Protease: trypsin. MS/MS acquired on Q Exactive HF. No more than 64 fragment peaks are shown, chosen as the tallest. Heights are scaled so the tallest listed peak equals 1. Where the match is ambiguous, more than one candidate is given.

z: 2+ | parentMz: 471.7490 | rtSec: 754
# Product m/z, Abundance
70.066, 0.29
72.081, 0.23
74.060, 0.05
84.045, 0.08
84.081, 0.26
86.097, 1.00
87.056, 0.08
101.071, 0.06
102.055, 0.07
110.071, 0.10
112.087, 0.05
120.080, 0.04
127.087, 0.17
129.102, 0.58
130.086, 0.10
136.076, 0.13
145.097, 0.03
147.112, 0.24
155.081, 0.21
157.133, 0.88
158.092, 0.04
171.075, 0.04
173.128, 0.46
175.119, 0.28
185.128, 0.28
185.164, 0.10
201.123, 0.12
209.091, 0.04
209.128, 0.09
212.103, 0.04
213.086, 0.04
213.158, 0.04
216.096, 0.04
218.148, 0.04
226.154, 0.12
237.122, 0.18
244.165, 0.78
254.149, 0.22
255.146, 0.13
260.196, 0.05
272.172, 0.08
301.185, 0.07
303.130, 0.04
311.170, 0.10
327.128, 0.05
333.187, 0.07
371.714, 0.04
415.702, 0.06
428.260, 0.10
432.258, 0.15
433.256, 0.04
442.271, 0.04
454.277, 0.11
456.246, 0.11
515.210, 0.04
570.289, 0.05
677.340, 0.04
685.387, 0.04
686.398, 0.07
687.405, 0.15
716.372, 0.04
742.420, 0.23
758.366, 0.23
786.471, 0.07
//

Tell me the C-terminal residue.
Lysine, i.e. K.

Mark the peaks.
Imm-P 70.066, Imm-T 74.060, Imm-K-NH3 84.081, Imm-L/I 86.097, Imm-N 87.056, y1-H2O 129.102, y1-NH3 130.086, y1 147.112, a2 157.133, internal-LS-CO 173.128, b2 185.128, internal-LS 201.123, internal-NP 212.103, internal-PD 213.086, internal-TN 216.096, y2-H2O 226.154, y2 244.165, b3-H2O 254.149, internal-STN 303.130, internal-NPD 327.128, y4 456.246, y5 570.289, y7 758.366

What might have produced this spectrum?
ALSTNPDPK (99%)

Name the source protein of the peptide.
3-oxoacyl-[acyl-carrier-protein] synthase, mitochondrial (Oxsm, G3V6R7), residues 250 to 258.